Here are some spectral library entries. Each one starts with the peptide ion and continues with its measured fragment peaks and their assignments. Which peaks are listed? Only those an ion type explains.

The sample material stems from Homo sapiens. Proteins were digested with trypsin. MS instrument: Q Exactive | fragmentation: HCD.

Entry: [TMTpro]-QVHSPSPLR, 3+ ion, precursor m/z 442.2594
<peaks>
{110.072, 100.0} = H immonium
{112.087, 2.4} = R-NH3 immonium
{157.097, 6.2} = internal SP-CO
{158.092, 4.0} = y1-NH3
{167.082, 2.4} = internal SP-H2O
{175.119, 20.3} = y1
{183.149, 5.9} = internal PL-CO
{185.092, 5.6} = internal SP
{211.144, 4.5} = internal PL
{225.098, 4.4} = internal HS
{237.135, 2.6} = internal VH
{271.176, 2.9} = y2-NH3
{305.214, 8.2} = whole tag
{335.204, 4.1} = b3 2+
{368.229, 13.3} = y3-NH3
{378.720, 2.7} = b4 2+
{385.256, 9.0} = y3
{388.214, 2.5} = y7-H2O 2+
{405.278, 7.9} = a1
{433.273, 58.0} = b1
{455.261, 3.1} = y4-NH3
{472.288, 6.4} = y4
{504.347, 10.9} = a2
{532.342, 34.7} = b2
{551.330, 3.7} = y5-H2O
{552.311, 2.4} = y5-NH3
{569.341, 29.3} = y5
{656.373, 16.9} = y6
{775.421, 2.6} = y7-H2O
{793.431, 5.0} = y7
</peaks>
Estimated probability: 0.99

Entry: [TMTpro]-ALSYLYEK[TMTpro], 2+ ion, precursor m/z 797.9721
<peaks>
{102.055, 8.7} = E immonium
{136.076, 23.5} = Y immonium
{305.214, 54.6} = whole tag
{348.257, 33.4} = a1
{376.252, 100.0} = b1
{451.321, 62.5} = y1
{461.341, 9.7} = a2
{489.336, 48.9} = b2
{548.374, 8.9} = a3
{558.358, 16.0} = b3-H2O
{576.368, 56.0} = b3
{580.363, 29.5} = y2
{711.437, 24.7} = a4
{721.421, 22.1} = b4-H2O
{739.432, 49.3} = b4
{743.427, 40.4} = y3
{824.520, 8.2} = a5
{852.516, 45.3} = b5
{856.511, 20.0} = y4
{1015.580, 16.2} = b6
{1106.611, 11.9} = y6
{1144.623, 9.1} = b7
</peaks>
Estimated probability: 0.99

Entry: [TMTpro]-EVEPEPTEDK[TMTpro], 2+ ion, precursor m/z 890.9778
<peaks>
{199.108, 7.3} = internal PT
{227.103, 8.1} = internal EP
{305.214, 31.1} = whole tag
{406.262, 21.0} = a1
{434.257, 100.0} = b1
{443.177, 12.8} = internal PTED
{447.249, 5.8} = y5 2+
{451.320, 65.7} = y1
{505.331, 14.8} = a2
{533.326, 49.5} = b2
{566.347, 25.2} = y2
{634.374, 22.0} = a3
{662.369, 85.8} = b3
{669.274, 5.7} = internal PEPTED
{695.390, 14.1} = y3
{796.436, 6.2} = y4
{860.469, 12.2} = a5
{875.479, 6.4} = y5-H2O
{888.464, 38.1} = b5
{893.490, 85.6} = y5
{1022.534, 5.8} = y6
{1119.586, 49.9} = y7
{1230.615, 5.4} = y8-H2O
{1330.637, 10.5} = b9
</peaks>
Estimated probability: 0.99

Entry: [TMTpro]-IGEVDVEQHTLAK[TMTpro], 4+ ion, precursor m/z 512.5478
<peaks>
{101.071, 7.7} = Q immonium
{102.055, 22.4} = E immonium
{110.072, 61.0} = H immonium
{187.071, 12.7} = internal GE
{187.108, 29.1} = internal VD-CO
{215.103, 18.6} = internal VD
{221.103, 10.1} = internal HT-H2O
{239.114, 12.8} = internal HT
{266.125, 6.8} = internal QH
{305.214, 27.6} = whole tag
{390.303, 22.4} = a1
{395.168, 6.1} = internal EQH
{418.298, 46.0} = b1
{428.272, 8.5} = y5-H2O 2+
{437.277, 7.2} = y5 2+
{451.320, 50.6} = y1
{475.320, 48.3} = b2
{522.357, 49.3} = y2
{576.367, 27.2} = a3
{604.362, 100.0} = b3
{635.441, 29.6} = y3
{703.431, 6.5} = b4
{736.488, 27.8} = y4
{818.457, 17.4} = b5
</peaks>
Estimated probability: 0.99